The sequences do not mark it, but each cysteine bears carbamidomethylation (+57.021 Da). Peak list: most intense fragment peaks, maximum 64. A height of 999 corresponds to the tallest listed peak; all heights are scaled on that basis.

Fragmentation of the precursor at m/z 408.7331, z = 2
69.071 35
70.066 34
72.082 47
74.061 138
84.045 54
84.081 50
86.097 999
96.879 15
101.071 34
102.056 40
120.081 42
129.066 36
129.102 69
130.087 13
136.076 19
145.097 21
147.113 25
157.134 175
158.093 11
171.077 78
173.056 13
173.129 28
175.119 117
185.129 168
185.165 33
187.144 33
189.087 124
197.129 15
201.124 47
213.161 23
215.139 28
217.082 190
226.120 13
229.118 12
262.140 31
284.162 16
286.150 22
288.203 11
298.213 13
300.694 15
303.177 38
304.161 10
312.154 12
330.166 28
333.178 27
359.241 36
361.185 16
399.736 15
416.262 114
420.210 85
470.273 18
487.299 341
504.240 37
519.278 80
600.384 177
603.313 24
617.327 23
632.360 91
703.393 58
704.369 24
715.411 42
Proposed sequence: TDIALQR (prob. 0.99)
PTMs: none | Molecular formula: C34H61N11O12 | Precursor mass error: +1.9 ppm | Matched intensity: 69% | Bond coverage: 6 of 6 | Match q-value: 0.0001 | From protein: Deadenylation-dependent mRNA-decapping factor PAT1 (PAT1, P25644) | Location: 346-352 | Taxon: Saccharomyces cerevisiae
Peak labels:
mz,ion
74.06,a1
84.05,Q-NH3 immonium
86.10,L/I immonium
101.07,Q immonium
157.13,IA-CO internal
158.09,y1-NH3
175.12,y1
185.13,IA internal
189.09,a2
201.12,DI-CO internal
217.08,b2
229.12,DI internal
286.15,y2-NH3
298.21,IAL internal
300.69,y5^2
303.18,y2
312.15,b3-H2O
330.17,b3
416.26,y3
470.27,y4-NH3
487.30,y4
600.38,y5
715.41,y6

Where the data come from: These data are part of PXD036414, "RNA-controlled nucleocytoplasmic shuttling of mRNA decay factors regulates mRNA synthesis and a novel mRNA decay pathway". Organism: Saccharomyces cerevisiae. Experimental condition: treatment: anti-FLAG pull-down (bait Xrn1-FLAG); extract: SDS-PAGE in-gel tryptic digest. For digestion, trypsin was used. Setup: Q Exactive, HCD.